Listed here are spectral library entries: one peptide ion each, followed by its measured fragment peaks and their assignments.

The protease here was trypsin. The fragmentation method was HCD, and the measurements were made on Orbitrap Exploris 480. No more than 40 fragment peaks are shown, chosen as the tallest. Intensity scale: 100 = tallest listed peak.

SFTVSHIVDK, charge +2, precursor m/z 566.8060
113.071 [10]
120.082 [6] immonium F
129.103 [17] y1-H2O
131.082 [31]
136.076 [11]
141.066 [15]
147.114 [7] y1
159.077 [42]
173.130 [8]
175.120 [14]
187.072 [8]
203.067 [12]
207.114 [35] a2
223.110 [6]
235.109 [14] b2
256.094 [42]
262.139 [8] y2
272.137 [6]
274.105 [56]
289.165 [6]
318.148 [6] b3-H2O
343.128 [8]
345.140 [9]
390.211 [26]
429.725 [6]
449.756 [9] y8 2+
520.258 [7]
537.280 [65]
557.798 [7] p-H2O 2+
611.351 [6] y5
698.386 [22] y6
700.345 [68]
769.373 [6]
787.378 [100]
797.455 [12] y7
840.413 [6]
858.421 [63]
898.502 [25] y8
973.444 [46]
1060.479 [8]
ID confidence: secure

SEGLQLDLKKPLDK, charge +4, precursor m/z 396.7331
101.072 [18] immonium Q
120.081 [19]
126.056 [27]
129.103 [60] y1-H2O
130.087 [14] y1-NH3
143.119 [100] GL-CO internal
147.114 [19] y1
154.051 [21]
157.134 [11]
171.077 [22]
171.114 [12] GL internal
175.120 [17]
189.088 [76] a2
201.125 [12]
217.083 [24] b2
262.141 [18] y2
274.106 [13] b3
304.163 [24]
321.685 [16]
394.243 [17]
417.249 [36]
421.284 [24] y7 2+
472.276 [41] y4
478.796 [21] y8 2+
508.303 [15]
518.295 [30]
526.818 [13] y9-NH3 2+
535.333 [30] y9 2+
536.812 [12]
557.270 [15]
581.851 [12]
582.357 [13] y5-H2O
590.362 [32] y10-H2O 2+
590.855 [94] y10-NH3 2+
599.367 [27] y10 2+
600.376 [31] y5
607.290 [18]
670.358 [12]
728.472 [17] y6
956.593 [9] y8
ID confidence: secure

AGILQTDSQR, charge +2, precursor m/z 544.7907
110.072 [30]
120.082 [22]
129.103 [21]
143.118 [8]
175.120 [16] y1
183.078 [11]
200.104 [25]
214.155 [7] a3
233.166 [47]
242.151 [59] b3
251.152 [14]
261.161 [39]
288.203 [12]
327.240 [8] a4
349.175 [31]
349.672 [9]
355.235 [9] b4
358.180 [64]
390.211 [22] y3
405.715 [27]
414.721 [29]
459.287 [10]
477.242 [19]
483.303 [9]
488.258 [28]
505.239 [14] y4
527.272 [7]
535.794 [20]
578.291 [96]
606.287 [69] y5
676.329 [17]
697.333 [8]
715.352 [79]
717.320 [24] y6-NH3
734.347 [100] y6
777.377 [31]
789.445 [8]
828.436 [52]
847.431 [72] y7
890.460 [42]
ID confidence: secure